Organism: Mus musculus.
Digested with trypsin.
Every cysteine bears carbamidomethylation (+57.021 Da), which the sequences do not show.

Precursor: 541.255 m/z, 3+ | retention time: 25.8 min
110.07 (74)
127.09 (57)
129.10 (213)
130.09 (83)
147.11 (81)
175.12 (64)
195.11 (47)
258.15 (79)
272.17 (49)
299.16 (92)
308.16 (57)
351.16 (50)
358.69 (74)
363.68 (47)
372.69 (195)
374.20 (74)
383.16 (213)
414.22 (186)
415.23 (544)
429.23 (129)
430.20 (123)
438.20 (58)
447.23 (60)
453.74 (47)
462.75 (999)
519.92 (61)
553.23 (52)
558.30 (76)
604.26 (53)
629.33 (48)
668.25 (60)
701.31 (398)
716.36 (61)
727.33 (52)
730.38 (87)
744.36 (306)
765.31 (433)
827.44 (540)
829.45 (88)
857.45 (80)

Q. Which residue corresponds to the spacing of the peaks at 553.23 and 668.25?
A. Delta = 115.02; match: aspartate (D) (residue mass 115.03).

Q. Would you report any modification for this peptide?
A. Yes, it carries oxidation on M12.

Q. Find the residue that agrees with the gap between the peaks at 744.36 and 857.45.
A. A difference of 113.09 is observed; it matches leucine or isoleucine (L/I), residue mass 113.08.

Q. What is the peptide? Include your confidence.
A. TRGDKGEIPDDM(ox)GSK (confidence 99%)

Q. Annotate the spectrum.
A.
765.31 → y7
701.31 → y7-CH4SO
744.36 → b7
383.16 → y7(2+)
129.10 → y1-H2O
372.69 → b7(2+)
429.23 → b8(2+)
430.20 → b4
299.16 → b6-H2O(2+)
829.45 → a8
130.09 → y1-NH3
147.11 → y1
857.45 → b8
558.30 → b5
374.20 → y4-CH4SO
716.36 → a7
519.92 → precursor-CH4SO(3+)
668.25 → y6
438.20 → y4
308.16 → b6(2+)
604.26 → y6-CH4SO
553.23 → y5
727.33 → b7-NH3
351.16 → y7-CH4SO(2+)
363.68 → b7-H2O(2+)

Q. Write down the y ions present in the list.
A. y1, y4, y5, y6 and y7.

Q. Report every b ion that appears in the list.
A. b4, b5, b6, b7 and b8.